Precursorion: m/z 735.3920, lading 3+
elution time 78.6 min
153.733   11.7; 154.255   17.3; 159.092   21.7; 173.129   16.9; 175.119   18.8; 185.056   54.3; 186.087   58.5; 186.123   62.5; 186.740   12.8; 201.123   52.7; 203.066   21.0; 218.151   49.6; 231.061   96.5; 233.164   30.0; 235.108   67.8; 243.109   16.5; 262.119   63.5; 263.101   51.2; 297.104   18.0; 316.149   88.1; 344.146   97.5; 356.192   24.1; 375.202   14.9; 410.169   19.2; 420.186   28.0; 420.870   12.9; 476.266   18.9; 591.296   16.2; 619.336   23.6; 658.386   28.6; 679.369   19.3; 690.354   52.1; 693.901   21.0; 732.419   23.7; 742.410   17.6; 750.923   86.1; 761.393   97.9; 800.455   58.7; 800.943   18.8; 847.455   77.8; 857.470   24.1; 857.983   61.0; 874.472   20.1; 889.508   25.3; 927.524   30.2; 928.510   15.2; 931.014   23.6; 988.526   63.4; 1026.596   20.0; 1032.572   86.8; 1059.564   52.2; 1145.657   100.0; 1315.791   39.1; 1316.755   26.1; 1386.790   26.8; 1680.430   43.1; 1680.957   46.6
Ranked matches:
* DDLFNVNAGIIK[Carbamidomethyl]DISNSIAK: highly likely
Theoretical neutral mass: 2203.1485 Da
Intensity explained: 52%
Cleavages seen: 13 of 19
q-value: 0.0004
Source protein: Malate dehydrogenase, mitochondrial (Mdh2, Q9VEB1)
Location: 111-130
Protein's organism: Drosophila melanogaster
Precursor neutral mass: 2203.154 Da
Residues whose order the peaks leave open: G9-I10, S15-I18, A19-K20
Peak annotations:
* 186.087 = int NA
* 201.123 = y(2)-NH3
* 203.066 = a(2)
* 218.151 = y(2)
* 231.061 = b(2)
* 243.109 = int NAG
* 262.119 = int FN
* 316.149 = a(3)
* 344.146 = b(3)
* 356.192 = int NAGI
* 375.202 = int LFN
* 619.336 = y(6)
* 658.386 = y(12)(2+)
* 679.369 = b(12)(2+)
* 693.901 = y(13)(2+)
* 732.419 = y(7)
* 742.410 = y(14)-NH3(2+)
* 750.923 = y(14)(2+)
* 800.455 = y(15)(2+)
* 847.455 = y(8)
* 857.470 = y(16)(2+)
* 931.014 = y(17)(2+)
* 1032.572 = y(9)
* 1145.657 = y(10)
* 1386.790 = y(13)

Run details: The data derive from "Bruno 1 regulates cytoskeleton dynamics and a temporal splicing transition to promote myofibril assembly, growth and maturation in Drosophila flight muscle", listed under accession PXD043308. In terms of species, the sample is from Drosophila melanogaster. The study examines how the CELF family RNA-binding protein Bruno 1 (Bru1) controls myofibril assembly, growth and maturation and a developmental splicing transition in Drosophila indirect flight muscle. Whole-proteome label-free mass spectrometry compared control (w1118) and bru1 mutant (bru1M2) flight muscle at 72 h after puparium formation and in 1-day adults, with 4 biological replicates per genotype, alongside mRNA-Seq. Sample conditions: material: flight muscle. Protease used: trypsin. Tandem mass spectra were obtained on Q Exactive HF by means of HCD fragmentation.